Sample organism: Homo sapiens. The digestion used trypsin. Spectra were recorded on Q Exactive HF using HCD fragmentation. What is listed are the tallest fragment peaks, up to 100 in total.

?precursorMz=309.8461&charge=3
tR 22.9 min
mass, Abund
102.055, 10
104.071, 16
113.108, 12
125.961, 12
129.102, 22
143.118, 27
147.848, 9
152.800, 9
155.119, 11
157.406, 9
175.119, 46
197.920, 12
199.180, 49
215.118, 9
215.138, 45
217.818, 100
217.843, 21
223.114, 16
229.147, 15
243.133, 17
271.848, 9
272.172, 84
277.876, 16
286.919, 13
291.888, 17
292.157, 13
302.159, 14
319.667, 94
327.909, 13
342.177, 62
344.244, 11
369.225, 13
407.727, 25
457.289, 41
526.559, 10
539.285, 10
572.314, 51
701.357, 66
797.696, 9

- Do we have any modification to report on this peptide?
  Yes. What should be reported: carbamidomethylation on K5.

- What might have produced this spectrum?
  LIEDK[+57.0215]PR (confidence 90%)

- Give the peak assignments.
  immonium E 102.055
y1 175.119
a2 199.180
internal IE-CO 215.138
y3^2 229.147
internal IE 243.133
y2 272.172
y5-H2O^2 342.177
y6^2 407.727
y3 457.289
y4 572.314
y5 701.357